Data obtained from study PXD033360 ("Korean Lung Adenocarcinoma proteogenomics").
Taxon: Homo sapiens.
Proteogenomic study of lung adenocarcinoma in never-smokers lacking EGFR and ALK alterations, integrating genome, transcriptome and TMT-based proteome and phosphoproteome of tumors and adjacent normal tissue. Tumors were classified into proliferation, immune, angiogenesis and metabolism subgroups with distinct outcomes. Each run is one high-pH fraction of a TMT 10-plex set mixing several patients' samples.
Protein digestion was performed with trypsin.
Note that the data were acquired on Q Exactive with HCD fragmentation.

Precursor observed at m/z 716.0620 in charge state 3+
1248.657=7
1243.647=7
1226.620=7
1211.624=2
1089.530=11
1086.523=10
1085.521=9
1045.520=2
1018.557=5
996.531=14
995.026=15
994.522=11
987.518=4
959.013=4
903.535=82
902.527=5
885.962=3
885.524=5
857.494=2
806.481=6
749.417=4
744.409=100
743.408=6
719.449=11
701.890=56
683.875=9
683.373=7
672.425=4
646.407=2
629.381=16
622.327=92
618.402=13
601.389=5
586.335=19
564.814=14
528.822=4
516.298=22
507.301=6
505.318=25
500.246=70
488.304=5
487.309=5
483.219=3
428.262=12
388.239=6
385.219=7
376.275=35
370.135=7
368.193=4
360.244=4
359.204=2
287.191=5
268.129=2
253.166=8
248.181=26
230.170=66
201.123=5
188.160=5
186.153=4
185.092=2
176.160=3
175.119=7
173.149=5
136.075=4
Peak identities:
185.09: internal-PS
230.17: intact tag
253.17: y2^2
287.19: b1
360.24: a2
376.28: y1
385.22: internal-DLR
388.24: b2
487.31: y2-H2O
488.30: a3
500.25: internal-DLRD
505.32: y2
507.30: b7^2
516.30: b3
564.81: b8^2
601.39: a4
618.40: y3
622.33: b9^2
629.38: b4
701.89: y10^2
719.45: y4
744.41: b5
806.48: y5
857.49: b6
885.52: y6-H2O
885.96: b14^2
903.54: y6
1018.56: y7
1226.62: b9-NH3
1243.65: b9
Sequence: [+229.1629]-GTQIDLRDDPSTIEK[+229.1629] - 99%
Modifications: a TMT 6/10/11-plex tag on the N-terminus and a TMT 6/10/11-plex tag on K15
Elemental formula: C86[13C]8H158N22[15N]2O32
Mass error: -1.9 ppm
Intensity explained: 74%
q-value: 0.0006
Observed mass: 2145.164 Da
Cleavage: one end was not made by the enzyme
Order taken from the database: none